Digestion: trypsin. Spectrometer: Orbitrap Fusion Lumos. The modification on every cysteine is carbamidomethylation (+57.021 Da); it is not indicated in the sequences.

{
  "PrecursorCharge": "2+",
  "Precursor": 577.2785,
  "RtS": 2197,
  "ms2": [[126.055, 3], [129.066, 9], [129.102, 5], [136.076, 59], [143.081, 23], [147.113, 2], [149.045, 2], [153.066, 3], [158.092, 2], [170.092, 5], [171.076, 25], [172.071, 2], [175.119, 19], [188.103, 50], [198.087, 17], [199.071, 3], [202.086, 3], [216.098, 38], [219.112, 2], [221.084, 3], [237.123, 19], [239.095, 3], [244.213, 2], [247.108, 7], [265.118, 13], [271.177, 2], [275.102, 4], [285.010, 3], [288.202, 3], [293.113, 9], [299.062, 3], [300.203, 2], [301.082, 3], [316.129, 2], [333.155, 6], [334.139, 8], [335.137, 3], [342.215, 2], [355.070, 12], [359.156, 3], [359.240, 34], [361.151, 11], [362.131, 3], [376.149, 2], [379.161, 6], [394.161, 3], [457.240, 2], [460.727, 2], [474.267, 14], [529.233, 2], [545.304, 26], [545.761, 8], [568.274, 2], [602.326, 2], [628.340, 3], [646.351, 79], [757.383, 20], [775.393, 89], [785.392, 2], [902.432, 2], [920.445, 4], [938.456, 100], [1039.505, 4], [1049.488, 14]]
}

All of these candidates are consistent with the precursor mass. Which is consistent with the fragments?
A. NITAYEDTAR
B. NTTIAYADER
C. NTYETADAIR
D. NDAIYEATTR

(C)
b and y ions matched to peaks: 2 for A, 4 for B, 11 for C and 2 for D.

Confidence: 99%
Interpreted peaks:
m/z 938.456: y8
m/z 775.393: y7
m/z 646.351: y6
m/z 136.076: immonium Y
m/z 188.103: a2
m/z 216.098: b2
m/z 359.240: y3
m/z 545.304: y5
m/z 757.383: y7-H2O
m/z 237.123: internal TY-CO
m/z 175.119: y1
m/z 198.087: b2-H2O
m/z 474.267: y4
m/z 265.118: internal TY
m/z 361.151: b3-H2O
m/z 293.113: internal YE
m/z 247.108: internal TY-H2O
m/z 379.161: b3
m/z 920.445: y8-H2O
m/z 275.102: internal YE-H2O
m/z 1039.505: y9
m/z 394.161: internal TYE
m/z 199.071: b2-NH3
m/z 362.131: b3-NH3
m/z 288.202: y2
m/z 628.340: y6-H2O
m/z 359.156: internal TADA
m/z 342.215: y3-NH3
m/z 457.240: y4-NH3
m/z 158.092: y1-NH3
m/z 568.274: precursor-H2O++
m/z 271.177: y2-NH3
m/z 376.149: internal TYE-H2O
m/z 460.727: y8-H2O++